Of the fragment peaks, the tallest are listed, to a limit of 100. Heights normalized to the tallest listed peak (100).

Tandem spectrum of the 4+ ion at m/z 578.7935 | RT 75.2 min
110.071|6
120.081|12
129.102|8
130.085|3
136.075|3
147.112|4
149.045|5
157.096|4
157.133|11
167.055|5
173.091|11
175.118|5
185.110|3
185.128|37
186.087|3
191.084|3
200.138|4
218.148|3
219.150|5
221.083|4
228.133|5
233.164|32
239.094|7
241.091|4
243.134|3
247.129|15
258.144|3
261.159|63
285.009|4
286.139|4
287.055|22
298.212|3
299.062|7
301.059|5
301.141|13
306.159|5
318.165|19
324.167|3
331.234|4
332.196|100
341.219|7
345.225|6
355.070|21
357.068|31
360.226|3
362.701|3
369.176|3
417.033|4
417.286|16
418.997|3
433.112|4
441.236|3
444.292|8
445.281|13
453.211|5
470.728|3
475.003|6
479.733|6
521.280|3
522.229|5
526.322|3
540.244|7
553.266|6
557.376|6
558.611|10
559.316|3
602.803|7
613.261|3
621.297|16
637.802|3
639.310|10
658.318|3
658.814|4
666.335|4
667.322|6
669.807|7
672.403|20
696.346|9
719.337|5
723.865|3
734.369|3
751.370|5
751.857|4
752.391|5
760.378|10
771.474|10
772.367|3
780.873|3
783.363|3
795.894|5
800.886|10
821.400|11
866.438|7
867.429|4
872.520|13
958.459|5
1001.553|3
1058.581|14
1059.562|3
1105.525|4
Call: SVHESVLNIEVFHSNSSDLAK
Estimated probability: 0.99
Alternatives: n/a
Mods: none | Molecular formula: C100H158N28O35 | Error: +0.2 ppm | Measured neutral mass: 2311.145 Da | Stretches of unproven order: S1-H3, N15-D18
Labelled peaks: y1 147.112, y2 218.148, y3 331.234, y7 734.369, y8 821.400, y9 958.459, y9++ 479.733, y10 1105.525, y10++ 553.266, y10+++ 369.176, y11++ 602.803, y12++ 667.322, y13++ 723.865, b3 324.167, b4 453.211, b5 540.244, b6 639.310, b7 752.391, b8 866.438, y1-H2O 129.102, y1-NH3 130.085, y2-H2O 200.138, y5-H2O++ 258.144, y9-H2O++ 470.728, y12-H2O++ 658.318, y12-NH3++ 658.814, y14-NH3++ 772.367, b3-H2O 306.159, b5-H2O 522.229, b6-H2O 621.297, internal-LNI 341.219, Imm-H 110.071, Imm-F 120.081
Likely also present: VGETVDLVGLR, 2+, precursor 579.33. Ions: b2 157.096, y1 175.118, b3 286.139, y3 345.225, y4 444.292, y5 557.376, y6 672.403, y7 771.474, y8 872.520, y10 1058.581

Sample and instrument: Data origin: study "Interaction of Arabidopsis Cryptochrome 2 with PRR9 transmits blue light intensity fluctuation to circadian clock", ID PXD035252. The origin of the sample is Arabidopsis thaliana. Two-week-old PRR9:PRR9-GFP seedlings, 5 h blue light; GFP-Trap immunoprecipitation, on-bead trypsin digestion; 20 cm EASY-Spray C18 nanoLC, 75 min gradient; Orbitrap Fusion Lumos DDA with HCD; Proteome Discoverer 2.4 with phosphorylation as variable modification. Experimental condition: genotype: PRR9:PRR9-GFP transgenic; material: seedlings; treatment: blue light 40 µmol m-2 s-1; time: 5 h blue light from ZT0 (ZT5); medium: MS medium with 3% sucrose; extract: GFP-Trap immunoprecipitation of PRR9-GFP, on-bead trypsin digest. Proteolysis was carried out with trypsin. The instrument was Orbitrap Fusion Lumos, and the fragmentation method was HCD.